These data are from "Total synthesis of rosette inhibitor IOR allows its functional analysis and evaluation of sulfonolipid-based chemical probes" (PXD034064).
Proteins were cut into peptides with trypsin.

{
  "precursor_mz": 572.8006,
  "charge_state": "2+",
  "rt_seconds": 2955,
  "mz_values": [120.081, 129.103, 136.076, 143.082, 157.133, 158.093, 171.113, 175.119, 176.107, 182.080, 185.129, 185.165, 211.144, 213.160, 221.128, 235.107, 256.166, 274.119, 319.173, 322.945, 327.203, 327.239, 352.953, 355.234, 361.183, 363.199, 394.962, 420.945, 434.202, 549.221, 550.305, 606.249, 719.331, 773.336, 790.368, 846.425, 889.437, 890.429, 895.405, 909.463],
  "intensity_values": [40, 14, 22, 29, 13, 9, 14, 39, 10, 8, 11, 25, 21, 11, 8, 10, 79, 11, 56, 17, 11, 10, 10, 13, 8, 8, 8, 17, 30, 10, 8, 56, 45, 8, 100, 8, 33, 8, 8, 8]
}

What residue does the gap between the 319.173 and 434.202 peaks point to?
The gap is 115.029, which matches aspartate (D), residue mass 115.027.

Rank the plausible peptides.
AALVALGDDGSR - 99%

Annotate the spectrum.
b2+ (143.082), internal AL-CO (157.133), y1-NH3+ (158.093), internal VA (171.113), y1+ (175.119), internal AL (185.129), internal LV-CO (185.165), internal LV (213.160), b3+ (256.166), y3+ (319.173), a4+ (327.239), b4+ (355.234), y4+ (434.202), y6+ (606.249), y7+ (719.331), y8-NH3+ (773.336), y8+ (790.368), y9+ (889.437)

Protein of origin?
HECT domain-containing protein (PTSG_09981, F2UNQ2, Salpingoeca rosetta), residues 3580 to 3591.

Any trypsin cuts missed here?
Zero missed sites.

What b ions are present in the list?
b2, b3 and b4.

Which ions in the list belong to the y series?
y1, y3, y4, y6, y7, y8 and y9.